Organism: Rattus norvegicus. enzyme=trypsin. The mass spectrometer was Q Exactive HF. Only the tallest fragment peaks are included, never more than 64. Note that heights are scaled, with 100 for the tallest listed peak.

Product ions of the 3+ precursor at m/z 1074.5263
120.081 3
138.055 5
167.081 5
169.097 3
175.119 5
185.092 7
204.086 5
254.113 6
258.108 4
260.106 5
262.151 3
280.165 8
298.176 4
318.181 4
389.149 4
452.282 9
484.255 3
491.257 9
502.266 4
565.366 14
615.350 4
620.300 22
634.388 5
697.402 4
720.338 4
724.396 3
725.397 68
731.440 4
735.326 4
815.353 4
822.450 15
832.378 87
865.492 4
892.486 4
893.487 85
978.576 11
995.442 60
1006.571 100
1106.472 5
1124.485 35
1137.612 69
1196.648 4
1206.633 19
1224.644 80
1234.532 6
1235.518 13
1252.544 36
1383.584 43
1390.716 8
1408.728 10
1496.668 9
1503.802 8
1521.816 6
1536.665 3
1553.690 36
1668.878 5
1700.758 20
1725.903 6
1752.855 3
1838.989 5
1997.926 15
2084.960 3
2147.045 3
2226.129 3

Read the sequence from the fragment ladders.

The precursor m/z of 1074.5263 at charge 3+ translates to a neutral mass of 3220.557 Da.

Series: y; read from: C-terminus; start: water plus a proton (19.018):
y1 175.119: +156.101 = R
y2 262.151: +87.032 = S
y4 491.257: +229.106 = a gap consistent with Q + T
y5 620.300: +129.043 = E
y6 735.326: +115.026 = D
y7 832.378: +97.052 = P
y8 995.442: +163.064 = Y
y9 1124.485: +129.043 = E
y10 1252.544: +128.059 = Q
y11 1383.584: +131.040 = M
y12 1496.668: +113.084 = L/I
y13 1553.690: +57.022 = G
y14 1700.758: +147.068 = F
y 1997.926: +297.168 = an unassigned stretch
y 2084.960: +87.034 = S
From the last y ion to the whole peptide (MH+): 1136.60 = an unassigned stretch

From the N-terminus, the b series, with one proton (1.007) as its origin:
b1 452.282: +451.275 = F with the terminal +304.21
b2 565.366: +113.084 = L/I
b3 725.397: +160.031 = C(+57.02)
b4 822.450: +97.053 = P
b5 893.487: +71.037 = A
b6 1006.571: +113.084 = L/I
b7 1137.612: +131.041 = M
b8 1224.644: +87.032 = S
b10 1408.728: +184.084 = a gap consistent with P + S
b11 1521.816: +113.088 = L/I
b12 1668.878: +147.062 = F
b13 1725.903: +57.025 = G
b14 1838.989: +113.086 = L/I

These singly charged ions give only part of the sequence: [TMTpro]-FLC[Carbamidomethyl]PALMS<184.084>LFGLMQEYPDE<229.106>SR. Leu and Ile weigh the same, so both are written L.

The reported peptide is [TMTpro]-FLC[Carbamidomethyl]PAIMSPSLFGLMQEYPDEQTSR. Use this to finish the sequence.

184.084 = PS (calculated 184.085)
229.106 = QT (calculated 229.106)
Calculated mass 3220.557 Da; observed 3220.557 Da.

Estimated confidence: 0.99
Fragment ions: y1 = 175.119 | y2 = 262.151 | y4 = 491.257 | y5 = 620.300 | y6 = 735.326 | y7 = 832.378 | y8 = 995.442 | y9 = 1124.485 | y10 = 1252.544 | y11 = 1383.584 | y12 = 1496.668 | y13 = 1553.690 | y14 = 1700.758 | y17 = 1997.926 | y18 = 2084.960 | b1 = 452.282 | b2 = 565.366 | b3 = 725.397 | b4 = 822.450 | b5 = 893.487 | b6 = 1006.571 | b7 = 1137.612 | b8 = 1224.644 | b10 = 1408.728 | b11 = 1521.816 | b12 = 1668.878 | b13 = 1725.903 | b14 = 1838.989 | y7-NH3 = 815.353 | y9-H2O = 1106.472 | y10-H2O = 1234.532 | y10-NH3 = 1235.518 | y13-NH3 = 1536.665 | b8-H2O = 1206.633 | b10-H2O = 1390.716 | b11-H2O = 1503.802 | a3 = 697.402 | a5 = 865.492 | a6 = 978.576 | a8 = 1196.648 | internal-SP-H2O = 167.081 | internal-PA = 169.097 | internal-SP = 185.092 | internal-QE = 258.108 | internal-MQ = 260.106 | internal-PSL-H2O = 280.165 | internal-PSL = 298.176 | internal-LFG = 318.181 | internal-MQE = 389.149 | internal-PSLFG = 502.266 | internal-PSLFGL = 615.350 | imm(F) = 120.081